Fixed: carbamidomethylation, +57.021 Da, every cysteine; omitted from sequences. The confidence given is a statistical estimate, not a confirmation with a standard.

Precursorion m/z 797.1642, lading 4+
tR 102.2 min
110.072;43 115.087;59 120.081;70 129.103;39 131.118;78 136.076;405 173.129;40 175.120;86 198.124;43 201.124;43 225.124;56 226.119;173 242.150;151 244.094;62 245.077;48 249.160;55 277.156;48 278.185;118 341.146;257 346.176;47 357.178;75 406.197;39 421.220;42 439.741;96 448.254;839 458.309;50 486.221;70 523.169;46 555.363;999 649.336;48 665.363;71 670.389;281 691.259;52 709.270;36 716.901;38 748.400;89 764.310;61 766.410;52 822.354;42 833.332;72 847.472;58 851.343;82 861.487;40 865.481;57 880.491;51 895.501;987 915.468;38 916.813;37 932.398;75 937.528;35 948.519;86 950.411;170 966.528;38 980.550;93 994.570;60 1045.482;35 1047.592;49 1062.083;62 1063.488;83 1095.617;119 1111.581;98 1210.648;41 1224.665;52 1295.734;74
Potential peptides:
1) LQDEYDSVLYSIVDLHSITVPQDPAVLR 0.99
PTMs: none
Chemical formula: C143H225N35O47
Monoisotopic mass: 3184.6292 Da
Bonds covered: 18 of 27
Precursor neutral mass: 3184.628 Da
Residues the ladder does not order: L1-Q2, Y5-D6, S11-I12, V13-L15, S17-I18, P21-Q22, A25-L27
Fragment ions:
555.363	y5
895.501	y8
448.254	y8^2
136.076	Imm-Y
670.389	y6
341.146	int. PQD
226.119	int. PQ
950.411	b8
242.150	b2
1095.617	y10
278.185	y5^2
439.741	y8-NH3^2
980.550	y18^2
175.120	y1
1063.488	b9
851.343	b7
932.398	b8-H2O
357.178	b3
1295.734	y12
833.332	b7-H2O
486.221	b4
1062.083	y19^2
244.094	int. QD
764.310	b6
994.570	y9
225.124	b2-NH3
249.160	int. LY-CO
880.491	y16^2
458.309	y4
277.156	int. LY
245.077	int. DE
523.169	int. DEYD
198.124	int. PQ-CO
201.124	int. SI
110.072	Imm-H
173.129	int. SI-CO
716.901	y13^2
1045.482	b9-H2O

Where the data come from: This sample is of Homo sapiens origin. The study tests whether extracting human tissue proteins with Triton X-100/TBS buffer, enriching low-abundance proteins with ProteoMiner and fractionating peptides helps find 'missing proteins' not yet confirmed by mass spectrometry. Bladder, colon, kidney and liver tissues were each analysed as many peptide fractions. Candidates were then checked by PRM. Experimental condition: material: kidney tissue; method: LC-MS/MS, Q Exactive HF. The digestion used trypsin. Ions fragmented via HCD.